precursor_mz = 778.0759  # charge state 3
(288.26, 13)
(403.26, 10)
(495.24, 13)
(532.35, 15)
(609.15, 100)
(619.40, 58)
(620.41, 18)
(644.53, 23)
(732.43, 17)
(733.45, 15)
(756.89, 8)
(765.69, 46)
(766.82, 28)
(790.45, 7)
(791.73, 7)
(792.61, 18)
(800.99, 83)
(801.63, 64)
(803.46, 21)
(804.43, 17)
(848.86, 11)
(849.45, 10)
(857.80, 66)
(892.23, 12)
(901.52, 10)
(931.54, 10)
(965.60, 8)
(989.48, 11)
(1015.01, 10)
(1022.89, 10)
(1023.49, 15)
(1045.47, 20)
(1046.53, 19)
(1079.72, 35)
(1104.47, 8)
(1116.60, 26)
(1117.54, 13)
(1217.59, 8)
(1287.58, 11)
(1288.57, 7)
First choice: [+304.2071]-EQLDQANLANQALSEDIR
Assignment confidence: secure, 99%
Also possible: none found
Theoretical neutral mass: 2331.1991 Da
Mass error: +2.9 ppm
Share of listed intensity explained: 73%
Bond coverage: 12 of 17
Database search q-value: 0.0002
Protein match: Rootletin (Crocc, Q8CJ40)
Neutral mass: 2331.206 Da
Stretches of unproven order: E1-D4, Q5-A6, N7-L8
Annotated peaks:
(288.26, 13) = y2+
(403.26, 10) = y3+
(495.24, 13) = none
(532.35, 15) = y4+
(609.15, 100) = b8++
(619.40, 58) = y5+
(620.41, 18) = y5+ isotope
(644.53, 23) = b9++
(732.43, 17) = y6+
(733.45, 15) = none
(756.89, 8) = b11-H2O++ or b11-NH3++
(765.69, 46) = b11++
(766.82, 28) = none
(790.45, 7) = b4+
(791.73, 7) = none
(792.61, 18) = none
(800.99, 83) = b12++
(801.63, 64) = none
(803.46, 21) = y7+
(804.43, 17) = none
(848.86, 11) = none
(849.45, 10) = none
(857.80, 66) = b13++
(892.23, 12) = b14-H2O++
(901.52, 10) = none
(931.54, 10) = y8+
(965.60, 8) = b15++
(989.48, 11) = b6+
(1015.01, 10) = none
(1022.89, 10) = none
(1023.49, 15) = b16++
(1045.47, 20) = y9+
(1046.53, 19) = none
(1079.72, 35) = b17++
(1104.47, 8) = none
(1116.60, 26) = y10+
(1117.54, 13) = y10+ isotope
(1217.59, 8) = none
(1287.58, 11) = b9+
(1288.57, 7) = b9+ isotope

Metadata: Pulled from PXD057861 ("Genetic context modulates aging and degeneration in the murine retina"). Sample organism: Mus musculus. Experimental condition: material: retina; mixed conditions: nine mouse strains at 4, 12 and 18 months, both sexes, plus pooled carrier channel. The peptides come from proteins digested with trypsin. The mass spectrometer used was Orbitrap Eclipse, with CID as the fragmentation method. The fragment scans are low resolution (about ±0.5 m/z).